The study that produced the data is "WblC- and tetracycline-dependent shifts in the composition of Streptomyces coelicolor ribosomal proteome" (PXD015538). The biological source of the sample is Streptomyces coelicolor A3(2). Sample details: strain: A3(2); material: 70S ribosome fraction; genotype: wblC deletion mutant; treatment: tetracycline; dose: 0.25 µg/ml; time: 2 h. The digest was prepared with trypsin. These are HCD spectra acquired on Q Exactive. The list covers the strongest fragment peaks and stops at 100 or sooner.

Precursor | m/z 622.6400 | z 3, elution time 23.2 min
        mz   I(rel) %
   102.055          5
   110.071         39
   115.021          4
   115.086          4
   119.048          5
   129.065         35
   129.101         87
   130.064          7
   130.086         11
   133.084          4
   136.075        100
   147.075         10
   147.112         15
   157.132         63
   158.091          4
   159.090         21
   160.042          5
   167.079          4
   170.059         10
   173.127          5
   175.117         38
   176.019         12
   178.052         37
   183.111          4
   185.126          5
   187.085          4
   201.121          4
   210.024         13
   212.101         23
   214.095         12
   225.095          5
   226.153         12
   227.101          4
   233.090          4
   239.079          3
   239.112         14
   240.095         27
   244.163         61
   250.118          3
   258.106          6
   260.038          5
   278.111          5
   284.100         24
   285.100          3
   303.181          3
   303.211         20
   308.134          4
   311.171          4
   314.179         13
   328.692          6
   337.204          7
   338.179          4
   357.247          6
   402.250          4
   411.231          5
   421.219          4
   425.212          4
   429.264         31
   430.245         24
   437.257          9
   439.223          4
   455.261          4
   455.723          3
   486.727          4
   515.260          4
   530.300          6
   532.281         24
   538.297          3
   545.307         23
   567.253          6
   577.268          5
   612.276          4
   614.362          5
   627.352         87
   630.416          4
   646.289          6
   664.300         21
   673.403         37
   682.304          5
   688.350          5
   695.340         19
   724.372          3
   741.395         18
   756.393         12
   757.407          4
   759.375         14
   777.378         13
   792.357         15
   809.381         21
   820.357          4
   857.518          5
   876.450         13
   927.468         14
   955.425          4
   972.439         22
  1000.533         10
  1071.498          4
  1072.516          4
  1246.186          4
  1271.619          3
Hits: {"EQVTHSLVYNYNDRK": "almost certain"}
Elemental formula: C81H124N24O27; Calculated mass: 1864.9068 Da; Bonds covered: 10 of 14; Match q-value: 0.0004; Order not fixed by the main ion series: E1-Q2, V3-H5, N12-D13
Assignments:
147.112  y1
303.211  y2
532.281  y4
695.340  y5
809.381  y6
972.439  y7
486.727  y7++
1071.498  y8
1271.619  y10
258.106  b2
682.304  b6
129.101  y1-H2O
130.086  y1-NH3
515.260  y4-NH3
792.357  y6-NH3
955.425  y7-NH3
240.095  b2-H2O
577.268  b5-H2O
664.300  b6-H2O
777.378  b7-H2O
876.450  b8-H2O
439.223  b8-NH3++
102.055  a1
338.179  int VTH
425.212  int VTHS
110.071  immonium H
136.075  immonium Y